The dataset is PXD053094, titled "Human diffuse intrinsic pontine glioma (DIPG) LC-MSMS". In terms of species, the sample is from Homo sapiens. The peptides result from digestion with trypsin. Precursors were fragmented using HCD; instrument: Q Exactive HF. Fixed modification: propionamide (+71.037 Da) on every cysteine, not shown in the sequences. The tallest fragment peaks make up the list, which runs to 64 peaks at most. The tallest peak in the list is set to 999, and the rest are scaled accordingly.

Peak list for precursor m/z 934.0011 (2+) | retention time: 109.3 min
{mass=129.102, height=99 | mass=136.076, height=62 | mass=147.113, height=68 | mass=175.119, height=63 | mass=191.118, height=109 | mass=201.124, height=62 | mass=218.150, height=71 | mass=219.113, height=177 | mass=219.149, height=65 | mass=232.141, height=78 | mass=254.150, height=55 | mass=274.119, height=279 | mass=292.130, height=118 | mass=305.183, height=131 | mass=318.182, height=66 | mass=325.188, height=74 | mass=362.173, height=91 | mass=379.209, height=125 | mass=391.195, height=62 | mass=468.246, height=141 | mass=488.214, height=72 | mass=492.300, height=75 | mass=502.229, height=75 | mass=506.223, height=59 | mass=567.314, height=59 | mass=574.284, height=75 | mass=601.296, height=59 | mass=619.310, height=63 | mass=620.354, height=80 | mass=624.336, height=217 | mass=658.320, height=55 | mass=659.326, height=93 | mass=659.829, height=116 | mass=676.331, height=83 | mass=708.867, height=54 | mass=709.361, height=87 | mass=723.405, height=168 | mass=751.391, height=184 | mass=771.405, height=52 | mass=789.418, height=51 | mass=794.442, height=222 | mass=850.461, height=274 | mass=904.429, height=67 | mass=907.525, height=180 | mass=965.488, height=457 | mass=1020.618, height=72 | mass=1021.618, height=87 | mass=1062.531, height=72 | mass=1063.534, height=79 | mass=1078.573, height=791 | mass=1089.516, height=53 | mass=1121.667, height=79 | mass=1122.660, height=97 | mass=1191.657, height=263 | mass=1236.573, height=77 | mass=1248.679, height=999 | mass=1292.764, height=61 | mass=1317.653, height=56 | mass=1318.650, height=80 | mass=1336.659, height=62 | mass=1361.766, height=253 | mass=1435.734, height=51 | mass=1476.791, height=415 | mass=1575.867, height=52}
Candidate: GSFVDLGILDVMQIFGR (prob. 0.99)
Calculated mass: 1865.9710 Da
Mass error: +8.9 ppm
Intensity explained: 59%
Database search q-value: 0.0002
Protein match: Activating signal cointegrator 1 complex subunit 3 (ASCC3, Q8N3C0)
Position in protein: 836-852
Species: Homo sapiens
Neutral mass: 1865.988 Da
Fragment assignments:
ion	m/z
y1	175.119
y2	232.141
b3-H2O	274.119
b3	292.130
internal IFG	318.182
internal FVD	362.173
y3	379.209
b4	391.195
b5-H2O	488.214
b5	506.223
b6-H2O	601.296
b6	619.310
y5	620.354
b7-H2O	658.320
b7	676.331
y6	751.391
b8-H2O	771.405
b8	789.418
y7	850.461
y8	965.488
y9	1078.573
y10	1191.657
y11	1248.679
y12	1361.766
y13	1476.791
y14	1575.867